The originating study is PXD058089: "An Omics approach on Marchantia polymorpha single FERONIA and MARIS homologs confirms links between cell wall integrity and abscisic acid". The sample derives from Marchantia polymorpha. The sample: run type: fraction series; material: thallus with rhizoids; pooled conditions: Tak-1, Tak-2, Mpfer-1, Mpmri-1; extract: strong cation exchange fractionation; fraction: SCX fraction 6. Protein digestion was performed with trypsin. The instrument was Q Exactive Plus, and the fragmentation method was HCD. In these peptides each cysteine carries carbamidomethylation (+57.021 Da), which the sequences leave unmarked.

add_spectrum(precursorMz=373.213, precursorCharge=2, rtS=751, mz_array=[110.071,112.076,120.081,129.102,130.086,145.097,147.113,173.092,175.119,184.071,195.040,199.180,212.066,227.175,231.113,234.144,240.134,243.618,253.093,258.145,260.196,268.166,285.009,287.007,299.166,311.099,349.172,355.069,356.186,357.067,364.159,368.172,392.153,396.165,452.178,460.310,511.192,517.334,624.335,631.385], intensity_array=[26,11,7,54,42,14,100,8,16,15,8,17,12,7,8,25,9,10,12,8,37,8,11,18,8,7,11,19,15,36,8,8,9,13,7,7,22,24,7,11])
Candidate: NNGSIIK
Est. probability: 99%
Mods: none | Elemental formula: C31H56N10O11 | Cleavages seen: 4 of 6 | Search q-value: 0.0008 | From protein: Large ribosomal subunit protein uL14c (rpl14, P06381) | Taxon: Marchantia polymorpha | Residues the ladder does not order: S4-I5
Labelled peaks: 129.102: y1-H2O, 130.086: y1-NH3, 147.113: y1, 212.066: b2-NH3, 240.134: int. GSI-H2O, 258.145: int. GSI, 260.196: y2, 460.310: y4, 517.334: y5